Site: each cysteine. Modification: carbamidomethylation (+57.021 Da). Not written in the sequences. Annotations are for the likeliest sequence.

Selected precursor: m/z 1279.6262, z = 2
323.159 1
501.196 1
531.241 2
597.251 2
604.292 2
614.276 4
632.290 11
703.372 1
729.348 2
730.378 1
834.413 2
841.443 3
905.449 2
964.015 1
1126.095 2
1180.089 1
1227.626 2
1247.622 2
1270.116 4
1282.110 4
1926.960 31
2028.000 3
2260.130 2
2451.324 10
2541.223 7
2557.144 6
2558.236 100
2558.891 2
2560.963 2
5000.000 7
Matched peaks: 703.372 is y(7), 834.413 is y(8) +M, 905.449 is y(9) +A, 1926.960 is y(18), 2028.000 is y(19) +T, 531.241 is b(5), 632.290 is b(6) +T, 729.348 is b(7) +P, 614.276 is b(6)-H2O, 604.292 is a(6), 2558.236 is precursor
Candidate sequences:
- TSNDITPPQMLNPMIAMTSGVSPR | 90%
Modified residues: none
Elemental formula: C107H180N30O36S3
Precursor error: +1.6 ppm
Bonds covered: 6 of 23
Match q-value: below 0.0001
Neutral mass: 2557.238 Da
Residues whose order the peaks leave open: T1-I5, P8-I15, T18-R24

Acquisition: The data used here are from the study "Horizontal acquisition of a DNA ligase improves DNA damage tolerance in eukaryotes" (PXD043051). The biological material was derived from Adineta vaga. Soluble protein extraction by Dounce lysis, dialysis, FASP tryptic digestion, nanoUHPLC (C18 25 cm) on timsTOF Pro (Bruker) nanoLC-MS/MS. The sample: material: whole animal soluble protein extract. Protease used: trypsin. The instrument in this experiment was timsTOF Pro.